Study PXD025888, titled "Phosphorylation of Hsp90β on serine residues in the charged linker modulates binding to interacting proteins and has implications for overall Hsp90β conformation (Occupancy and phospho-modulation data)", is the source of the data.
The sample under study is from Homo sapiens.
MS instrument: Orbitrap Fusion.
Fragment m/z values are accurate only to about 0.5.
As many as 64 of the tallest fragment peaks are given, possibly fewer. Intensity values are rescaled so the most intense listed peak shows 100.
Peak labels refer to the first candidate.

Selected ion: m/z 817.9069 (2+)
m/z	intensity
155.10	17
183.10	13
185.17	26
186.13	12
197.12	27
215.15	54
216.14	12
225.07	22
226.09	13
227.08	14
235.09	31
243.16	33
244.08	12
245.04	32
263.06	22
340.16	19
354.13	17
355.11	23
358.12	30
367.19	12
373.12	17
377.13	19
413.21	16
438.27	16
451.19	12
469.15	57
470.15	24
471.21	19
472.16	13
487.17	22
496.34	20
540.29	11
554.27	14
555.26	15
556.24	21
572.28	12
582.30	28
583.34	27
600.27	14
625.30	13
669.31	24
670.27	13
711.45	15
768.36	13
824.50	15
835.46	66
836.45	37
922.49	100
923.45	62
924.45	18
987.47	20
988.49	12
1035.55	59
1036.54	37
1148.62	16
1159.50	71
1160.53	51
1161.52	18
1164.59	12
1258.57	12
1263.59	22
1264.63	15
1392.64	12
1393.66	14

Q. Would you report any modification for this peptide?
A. Yes (a heavy SILAC label on R14).

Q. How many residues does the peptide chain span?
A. Residues: 14.

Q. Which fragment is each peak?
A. y1 +R(+10.01) (185.17) | y3 +LD (413.21) | y6 +QAV (711.45) | y7 +I (824.50) | y8 +Y (987.47) | y10 +GD (1159.50) | y11 +V (1258.57) | b2 +DF (263.06) | b3 +N (377.13) | b2-H2O (245.04) | a2 (235.09) | y8 isotope (988.49) | y10 isotope (1160.53)

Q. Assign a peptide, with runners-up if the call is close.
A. DFNVGDYIQAVLDR(+10.01)
Certainty: near certain, 99%

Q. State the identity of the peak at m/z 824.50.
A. What appears at m/z 824.50 is y7, namely the last 7 residues (IQAVLDR), charge 1+.

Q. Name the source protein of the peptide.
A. Glycogen phosphorylase, liver form (PYGL, P06737), residues 257 to 270.